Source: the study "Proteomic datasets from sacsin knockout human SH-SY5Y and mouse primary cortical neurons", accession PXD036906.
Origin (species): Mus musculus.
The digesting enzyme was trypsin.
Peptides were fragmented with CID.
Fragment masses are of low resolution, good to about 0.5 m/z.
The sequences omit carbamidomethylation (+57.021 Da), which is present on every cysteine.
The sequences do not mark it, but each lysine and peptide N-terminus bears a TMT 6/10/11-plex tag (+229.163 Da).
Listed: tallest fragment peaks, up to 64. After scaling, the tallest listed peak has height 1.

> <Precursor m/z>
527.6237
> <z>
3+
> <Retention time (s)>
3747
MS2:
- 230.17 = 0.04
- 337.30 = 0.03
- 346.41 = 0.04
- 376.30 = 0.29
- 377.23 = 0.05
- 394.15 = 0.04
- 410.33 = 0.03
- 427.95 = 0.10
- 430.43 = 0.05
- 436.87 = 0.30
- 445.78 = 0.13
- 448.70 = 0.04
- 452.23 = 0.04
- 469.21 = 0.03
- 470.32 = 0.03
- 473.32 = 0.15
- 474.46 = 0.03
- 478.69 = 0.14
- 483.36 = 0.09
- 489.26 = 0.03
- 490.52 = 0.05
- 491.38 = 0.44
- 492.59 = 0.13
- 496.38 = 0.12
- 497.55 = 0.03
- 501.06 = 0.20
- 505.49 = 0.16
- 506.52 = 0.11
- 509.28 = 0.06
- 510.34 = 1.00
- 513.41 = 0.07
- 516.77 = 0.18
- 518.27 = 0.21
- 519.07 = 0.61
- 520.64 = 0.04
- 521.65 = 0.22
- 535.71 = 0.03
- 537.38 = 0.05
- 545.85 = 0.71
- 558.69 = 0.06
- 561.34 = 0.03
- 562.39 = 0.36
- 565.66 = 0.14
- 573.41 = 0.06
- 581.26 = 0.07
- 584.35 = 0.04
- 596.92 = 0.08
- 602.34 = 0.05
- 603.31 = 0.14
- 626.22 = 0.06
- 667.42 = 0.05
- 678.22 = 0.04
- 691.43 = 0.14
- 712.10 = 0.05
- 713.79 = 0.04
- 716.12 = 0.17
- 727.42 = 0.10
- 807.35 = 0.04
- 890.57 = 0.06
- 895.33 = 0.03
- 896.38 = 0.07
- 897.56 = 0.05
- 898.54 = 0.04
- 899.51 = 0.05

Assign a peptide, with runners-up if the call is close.
APEVTYEADK (very high, 99%)

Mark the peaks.
- y(1), 376.30
- y(2), 491.38
- y(3), 562.39
- y(4), 691.43
- y(5)++, 427.95
- y(6)++, 478.69
- b(5), 727.42
- b(6), 890.57
- b(6)++, 445.78
- b(7)++, 510.34
- b(8)++, 545.85
- b(9)++, 603.31
- y(2)-H2O, 473.32
- y(7)-H2O++, 519.07
- b(6)-H2O++, 436.87
- prec-H2O+++, 521.65
- y(1) isotope, 377.23
- y(2)-H2O isotope, 474.46